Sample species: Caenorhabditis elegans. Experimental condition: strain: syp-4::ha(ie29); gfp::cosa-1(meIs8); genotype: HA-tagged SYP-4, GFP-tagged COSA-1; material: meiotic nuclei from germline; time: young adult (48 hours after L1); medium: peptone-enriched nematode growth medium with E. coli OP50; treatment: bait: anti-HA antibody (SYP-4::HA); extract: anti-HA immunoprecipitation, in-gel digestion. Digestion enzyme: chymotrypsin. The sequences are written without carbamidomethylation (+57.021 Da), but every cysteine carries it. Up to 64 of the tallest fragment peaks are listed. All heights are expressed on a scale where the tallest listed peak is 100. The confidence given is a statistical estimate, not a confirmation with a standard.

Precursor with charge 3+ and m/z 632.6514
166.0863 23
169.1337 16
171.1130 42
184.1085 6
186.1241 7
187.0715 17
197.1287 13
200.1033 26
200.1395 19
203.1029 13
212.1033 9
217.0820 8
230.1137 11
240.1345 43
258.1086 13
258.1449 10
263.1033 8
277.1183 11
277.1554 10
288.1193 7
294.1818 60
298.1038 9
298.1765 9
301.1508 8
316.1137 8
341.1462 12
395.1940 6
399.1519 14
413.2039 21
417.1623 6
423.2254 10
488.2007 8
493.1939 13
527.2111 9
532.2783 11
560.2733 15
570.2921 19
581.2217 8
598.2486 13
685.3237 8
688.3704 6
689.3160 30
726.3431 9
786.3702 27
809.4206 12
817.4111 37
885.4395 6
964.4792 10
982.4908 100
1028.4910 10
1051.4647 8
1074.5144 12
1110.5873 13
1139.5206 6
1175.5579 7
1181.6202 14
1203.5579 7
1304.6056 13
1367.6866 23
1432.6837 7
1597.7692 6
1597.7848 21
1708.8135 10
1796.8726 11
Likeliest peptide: VAQTEGEAKPVTDFEKF
Probability: 0.99
Mods: none | Molecular formula: C85H130N20O29 | Monoisotopic mass: 1894.9313 Da | Mass error: +0.6 ppm | Share of listed intensity explained: 54% | Bonds covered: 14 of 16 | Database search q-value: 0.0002 | Source protein: Metaxin-1 homolog (mtx-1, O45503) | Protein positions: 52-68 | Protein's organism: Caenorhabditis elegans | Observed mass: 1894.932 Da | Peptide ends: one end was not made by the enzyme
Ions assigned: y1+ 166.09 | b2+ 171.11 | int. GEA 258.11 | y2-NH3+ 277.16 | int. TEG 288.12 | y2+ 294.18 | int. EGE-H2O 298.10 | int. PVT 298.18 | int. AQT 301.15 | int. EGE 316.11 | int. PVTD 413.20 | int. TEGE 417.16 | y3+ 423.23 | int. TDFE 493.19 | int. PVTDF 560.27 | y4+ 570.29 | y5+ 685.32 | int. PVTDFE 689.32 | b8+ 786.37 | y7+ 885.44 | y8-H2O+ 964.48 | y8+ 982.49 | b11+ 1110.59 | y10+ 1181.62 | y12+ 1367.69 | y14+ 1597.77 | y15-NH3+ 1708.81 | y16+ 1796.87